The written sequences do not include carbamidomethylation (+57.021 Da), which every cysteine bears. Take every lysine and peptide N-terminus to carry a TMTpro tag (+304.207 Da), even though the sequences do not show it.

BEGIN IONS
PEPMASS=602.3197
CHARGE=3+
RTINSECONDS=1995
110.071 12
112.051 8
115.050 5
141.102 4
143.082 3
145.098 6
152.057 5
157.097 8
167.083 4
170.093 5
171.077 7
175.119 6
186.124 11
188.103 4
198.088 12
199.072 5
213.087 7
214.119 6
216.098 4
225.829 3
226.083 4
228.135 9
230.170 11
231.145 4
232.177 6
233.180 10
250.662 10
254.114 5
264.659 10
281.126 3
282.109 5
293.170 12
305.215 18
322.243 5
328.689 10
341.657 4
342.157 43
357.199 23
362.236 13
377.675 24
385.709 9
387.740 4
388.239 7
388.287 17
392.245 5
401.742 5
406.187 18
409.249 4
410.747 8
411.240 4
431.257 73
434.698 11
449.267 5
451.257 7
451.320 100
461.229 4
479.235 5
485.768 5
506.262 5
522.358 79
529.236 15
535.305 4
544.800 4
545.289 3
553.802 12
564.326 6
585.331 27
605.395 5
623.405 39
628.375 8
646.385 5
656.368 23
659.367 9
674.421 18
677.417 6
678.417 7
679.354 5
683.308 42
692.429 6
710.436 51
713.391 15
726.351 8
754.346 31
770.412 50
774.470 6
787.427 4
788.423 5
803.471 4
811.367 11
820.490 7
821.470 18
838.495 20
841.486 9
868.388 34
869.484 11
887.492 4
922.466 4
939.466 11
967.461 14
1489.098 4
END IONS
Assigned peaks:
115.05 → int(GG)
157.10 → int(GV)
188.10 → int(QS-28)
198.09 → int(QS-18)
214.12 → int(GGV)
216.10 → int(QS)
228.14 → int(VQ)
305.22 → intact tag
362.24 → b1
410.75 → y5-18^2
411.24 → y5-17^2
431.26 → b2-98
451.32 → y1
522.36 → y2
529.24 → b2
585.33 → b4-98
605.40 → y3-18
623.41 → y3
656.37 → b5-98
683.31 → b4
692.43 → y4-18
710.44 → y4
713.39 → b6-98
726.35 → a5
754.35 → b5
770.41 → b7-98
811.37 → b6
820.49 → y5-18
821.47 → y5-17
838.50 → y5
868.39 → b7
869.48 → b8-98
939.47 → a8
967.46 → b8
Peptide call: GS(ph)PGAGGVQSTAK, 0.99
Precursor mass error: -0.3 ppm
Intensity explained: 60%
Cleavages seen: 11 of 12
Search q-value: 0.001
Organism: Homo sapiens
Precursor neutral mass: 1803.937 Da
Residues whose order the peaks leave open: P3-G4

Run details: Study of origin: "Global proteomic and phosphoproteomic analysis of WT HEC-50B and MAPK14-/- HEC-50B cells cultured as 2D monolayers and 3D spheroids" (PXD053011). The sample was prepared from Homo sapiens. Sample conditions: strain: HEC-50B; material: cells; time: 12 days culture; extract: phosphopeptides (Fe-NTA enrichment); mixed conditions: wild type and MAPK14 knockout, 2D monolayer and 3D spheroid; fraction: 4. Enzyme: trypsin. Note that the data were acquired on Orbitrap Exploris 480 with HCD fragmentation.